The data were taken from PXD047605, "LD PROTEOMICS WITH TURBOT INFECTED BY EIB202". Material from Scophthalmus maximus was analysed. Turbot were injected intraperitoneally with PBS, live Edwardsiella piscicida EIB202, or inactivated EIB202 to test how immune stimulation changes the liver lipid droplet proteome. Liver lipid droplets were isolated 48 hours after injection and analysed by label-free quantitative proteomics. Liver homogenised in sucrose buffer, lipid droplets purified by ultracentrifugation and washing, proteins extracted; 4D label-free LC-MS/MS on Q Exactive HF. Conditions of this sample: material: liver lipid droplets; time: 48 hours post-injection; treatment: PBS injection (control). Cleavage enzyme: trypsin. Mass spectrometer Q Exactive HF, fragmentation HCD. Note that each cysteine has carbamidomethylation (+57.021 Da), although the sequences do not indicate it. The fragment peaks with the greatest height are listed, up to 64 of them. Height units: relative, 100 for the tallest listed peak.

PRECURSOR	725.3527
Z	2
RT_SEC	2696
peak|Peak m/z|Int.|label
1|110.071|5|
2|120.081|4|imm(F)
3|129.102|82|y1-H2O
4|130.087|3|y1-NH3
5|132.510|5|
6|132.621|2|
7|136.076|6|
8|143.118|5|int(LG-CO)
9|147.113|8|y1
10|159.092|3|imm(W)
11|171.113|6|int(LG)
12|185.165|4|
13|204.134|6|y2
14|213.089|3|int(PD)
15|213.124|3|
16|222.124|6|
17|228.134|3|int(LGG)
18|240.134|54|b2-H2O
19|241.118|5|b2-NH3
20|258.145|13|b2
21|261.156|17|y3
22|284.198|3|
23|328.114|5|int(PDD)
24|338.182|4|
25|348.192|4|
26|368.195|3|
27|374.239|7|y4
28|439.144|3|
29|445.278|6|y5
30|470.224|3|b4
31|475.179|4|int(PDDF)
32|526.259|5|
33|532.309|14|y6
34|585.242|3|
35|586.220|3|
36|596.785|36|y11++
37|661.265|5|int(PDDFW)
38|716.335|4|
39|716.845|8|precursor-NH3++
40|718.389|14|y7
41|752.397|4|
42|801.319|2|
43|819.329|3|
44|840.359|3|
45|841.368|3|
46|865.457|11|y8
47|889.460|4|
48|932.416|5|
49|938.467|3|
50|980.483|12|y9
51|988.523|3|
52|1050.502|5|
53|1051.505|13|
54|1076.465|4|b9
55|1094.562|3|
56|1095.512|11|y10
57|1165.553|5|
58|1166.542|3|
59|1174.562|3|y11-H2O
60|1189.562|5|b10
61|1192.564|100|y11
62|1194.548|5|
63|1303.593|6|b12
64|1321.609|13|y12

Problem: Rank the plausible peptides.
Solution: KEPDDFWSALGGK
Est. probability: 0.99
Next best: -

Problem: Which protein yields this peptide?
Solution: PHD-type domain-containing protein (F2P81_000784, A0A6A4TXC0), residues 2459 to 2471 (shared; other genes: 1).

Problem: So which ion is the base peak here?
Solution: The peak at m/z 1192.564 is assigned to y11, which represents the last 11 residues (PDDFWSALGGK), charge 1+.

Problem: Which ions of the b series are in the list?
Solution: b2, b4, b9, b10 and b12.